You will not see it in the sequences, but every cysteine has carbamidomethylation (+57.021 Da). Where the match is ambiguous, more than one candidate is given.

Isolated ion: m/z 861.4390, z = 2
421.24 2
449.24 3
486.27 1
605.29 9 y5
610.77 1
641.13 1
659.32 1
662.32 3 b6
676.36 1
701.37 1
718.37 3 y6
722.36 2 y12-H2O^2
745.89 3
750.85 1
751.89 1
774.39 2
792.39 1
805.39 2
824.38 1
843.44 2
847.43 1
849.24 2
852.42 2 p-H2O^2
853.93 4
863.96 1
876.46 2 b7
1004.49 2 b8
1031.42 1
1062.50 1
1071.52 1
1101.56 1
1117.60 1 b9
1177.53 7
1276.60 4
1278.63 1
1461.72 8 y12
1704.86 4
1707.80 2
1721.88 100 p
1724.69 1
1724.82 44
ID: FLANSEK(+86.04)QIDTNQK
Match probability: 0.40
Observed mass: 1720.863 Da

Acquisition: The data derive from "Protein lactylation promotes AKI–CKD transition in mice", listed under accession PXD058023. Derived from Mus musculus. Sample details: material: kidney. Protease: trypsin. Spectra from timsTOF Pro. Fragments with a clear isotope pattern were recalculated as singly charged ions.